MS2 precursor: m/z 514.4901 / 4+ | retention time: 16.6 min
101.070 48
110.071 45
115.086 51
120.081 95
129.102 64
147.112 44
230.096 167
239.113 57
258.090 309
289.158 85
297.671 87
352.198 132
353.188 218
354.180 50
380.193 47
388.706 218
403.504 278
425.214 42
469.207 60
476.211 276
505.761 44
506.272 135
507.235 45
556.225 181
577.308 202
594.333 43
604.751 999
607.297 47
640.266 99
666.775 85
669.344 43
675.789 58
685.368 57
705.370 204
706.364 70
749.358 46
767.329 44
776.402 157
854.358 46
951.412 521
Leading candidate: THLPGAQAAPC[+57.0215]PSC[+57.0215]GKSC[+57.0215]R (99%)
Molecular formula: C82H135N29O27S3 | Intensity explained: 86% | Bond coverage: 12 of 18 | Neutral mass: 2053.931 Da
Peak annotations:
- imm. Q, 101.070
- imm. H, 110.071
- int. PC[+57.0215]-CO, 230.096
- b2, 239.113
- int. PC[+57.0215], 258.090
- b6²⁺, 289.158
- b3, 352.198
- b7²⁺, 353.188
- int. PGAQ, 354.180
- b8-NH3²⁺, 380.193
- b8²⁺, 388.706
- y10³⁺, 403.504
- int. PGAQA, 425.214
- y8²⁺, 476.211
- b5, 506.272
- y9²⁺, 556.225
- b6, 577.308
- y10²⁺, 604.751
- y5, 607.297
- y11²⁺, 640.266
- y12²⁺, 675.789
- b7, 705.370
- b7 iso1, 706.364
- y6, 767.329
- b8, 776.402
- y7, 854.358
- y8, 951.412

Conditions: Sample details: run type: standard; material: synthetic tryptic peptide pool. Which instrument and fragmentation? Orbitrap Fusion ETD and HCD. No biological sample was used; the peptides were synthesised.